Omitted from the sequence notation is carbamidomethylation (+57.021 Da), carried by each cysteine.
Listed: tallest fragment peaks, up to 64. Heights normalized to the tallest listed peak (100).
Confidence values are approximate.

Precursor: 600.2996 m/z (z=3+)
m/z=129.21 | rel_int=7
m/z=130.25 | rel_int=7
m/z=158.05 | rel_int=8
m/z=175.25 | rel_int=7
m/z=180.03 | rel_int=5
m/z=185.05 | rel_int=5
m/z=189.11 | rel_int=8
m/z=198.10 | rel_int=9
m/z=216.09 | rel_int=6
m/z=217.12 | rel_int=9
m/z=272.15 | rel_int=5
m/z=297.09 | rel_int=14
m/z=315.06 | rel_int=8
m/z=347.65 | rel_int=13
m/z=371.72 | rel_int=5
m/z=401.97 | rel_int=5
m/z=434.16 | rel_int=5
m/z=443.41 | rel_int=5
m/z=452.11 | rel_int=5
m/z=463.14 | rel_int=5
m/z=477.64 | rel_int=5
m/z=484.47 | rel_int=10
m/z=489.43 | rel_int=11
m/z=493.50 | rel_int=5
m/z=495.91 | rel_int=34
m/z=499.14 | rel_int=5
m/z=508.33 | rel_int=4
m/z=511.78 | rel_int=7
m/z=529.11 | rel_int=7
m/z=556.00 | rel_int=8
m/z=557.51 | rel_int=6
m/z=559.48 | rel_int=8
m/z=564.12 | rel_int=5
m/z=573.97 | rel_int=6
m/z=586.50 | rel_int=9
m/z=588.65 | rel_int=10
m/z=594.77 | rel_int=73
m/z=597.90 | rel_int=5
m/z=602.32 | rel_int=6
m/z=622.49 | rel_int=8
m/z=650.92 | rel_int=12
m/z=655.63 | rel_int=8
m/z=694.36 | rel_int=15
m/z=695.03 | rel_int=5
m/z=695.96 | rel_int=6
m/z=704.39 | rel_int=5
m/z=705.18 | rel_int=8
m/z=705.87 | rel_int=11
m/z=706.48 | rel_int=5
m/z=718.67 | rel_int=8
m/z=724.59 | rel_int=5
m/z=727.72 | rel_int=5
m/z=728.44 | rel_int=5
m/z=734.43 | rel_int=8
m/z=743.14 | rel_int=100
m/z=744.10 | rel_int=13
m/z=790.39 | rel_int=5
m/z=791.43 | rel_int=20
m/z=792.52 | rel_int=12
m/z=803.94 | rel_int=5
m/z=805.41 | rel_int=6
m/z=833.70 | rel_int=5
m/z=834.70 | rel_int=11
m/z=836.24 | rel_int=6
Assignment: QSVPSGHEPADYVTRR - almost certain
Mods: none | Formula: C76H119N25O26 | Error: +0.6 ppm | Explained intensity: 39% | Backbone bonds with an ion: 6 of 15 | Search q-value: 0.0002 | Neutral mass: 1797.877 Da | Residues the ladder does not order: Q1-S2, P4-S5, H7-E8, P9-R15
Fragment ions: 743.14 [y13^2] | 495.91 [b10^2 or y13^3] | 791.43 [y6-H2O] | 694.36 [y5 or y12^2] | 297.09 [b3-H2O] | 347.65 [y5^2 or b7^2] | 650.92 [y11^2] | 489.43 [y8^2] | 198.10 [b2-H2O] | 622.49 [y10^2] | 315.06 [b3] | 175.25 [y1] | 216.09 [b2] | 499.14 [b5]

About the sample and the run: Sample source (organism): Methylorubrum extorquens PA1. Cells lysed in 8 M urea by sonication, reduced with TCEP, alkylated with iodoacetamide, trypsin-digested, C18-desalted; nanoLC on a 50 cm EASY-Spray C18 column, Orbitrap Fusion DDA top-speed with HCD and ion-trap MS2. Sample conditions: strain: PA1; material: bacterial cells. The proteins underwent trypsin digestion. Spectra were recorded on Orbitrap Fusion using HCD fragmentation. Expect fragment mass errors of up to 0.5 m/z.